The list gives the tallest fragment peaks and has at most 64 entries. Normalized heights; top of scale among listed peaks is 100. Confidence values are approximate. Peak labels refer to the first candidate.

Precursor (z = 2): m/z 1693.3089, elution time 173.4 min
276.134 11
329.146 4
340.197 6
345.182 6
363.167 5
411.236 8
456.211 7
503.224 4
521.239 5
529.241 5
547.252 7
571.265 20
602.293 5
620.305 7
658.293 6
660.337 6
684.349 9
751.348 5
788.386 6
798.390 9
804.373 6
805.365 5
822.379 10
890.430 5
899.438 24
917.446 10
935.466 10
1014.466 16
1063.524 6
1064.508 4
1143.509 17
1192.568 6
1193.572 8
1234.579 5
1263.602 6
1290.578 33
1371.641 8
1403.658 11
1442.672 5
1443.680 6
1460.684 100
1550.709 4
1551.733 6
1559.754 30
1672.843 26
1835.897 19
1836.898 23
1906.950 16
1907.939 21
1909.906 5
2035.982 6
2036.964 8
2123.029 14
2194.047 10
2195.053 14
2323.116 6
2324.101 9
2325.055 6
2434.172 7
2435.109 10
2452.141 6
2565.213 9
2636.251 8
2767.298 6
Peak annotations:
  276.13 b2
  329.15 QEA internal
  340.20 y3
  363.17 b3
  411.24 y4
  503.22 b5-H2O
  521.24 b5
  571.27 y5
  602.29 b6-H2O
  620.31 b6
  684.35 y6
  751.35 b7
  798.39 y7
  804.37 b8-H2O
  822.38 b8
  899.44 y8
  917.45 b9-H2O
  935.47 b9
  1014.47 y9
  1063.52 b10
  1143.51 y10
  1192.57 b11
  1193.57 b11 isotope
  1263.60 b12
  1290.58 y11
  1403.66 y12
  1442.67 y13-H2O
  1443.68 y13-H2O isotope
  1460.68 y13
  1550.71 b15
  1559.75 y14
  1672.84 y15
  1835.90 y16
  1836.90 y16 isotope
  1906.95 y17
  1907.94 y17 isotope
  2035.98 y18
  2123.03 y19
  2194.05 y20
  2195.05 y20 isotope
Putative peptide: FQSSAVMALQEASEAYLVGLFEDTNLC[Carbamidomethyl]AIHA
Probability: 0.99
Alternative assignments: none
Error: +0.8 ppm
Explained intensity: 78%
Bond coverage: 26 of 30

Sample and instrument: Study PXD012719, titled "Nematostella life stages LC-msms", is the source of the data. Sample: Nematostella vectensis. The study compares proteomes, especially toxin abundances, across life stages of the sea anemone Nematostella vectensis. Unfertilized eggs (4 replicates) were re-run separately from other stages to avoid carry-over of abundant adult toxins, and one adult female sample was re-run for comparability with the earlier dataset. The digestion used trypsin. These are HCD spectra acquired on Q Exactive.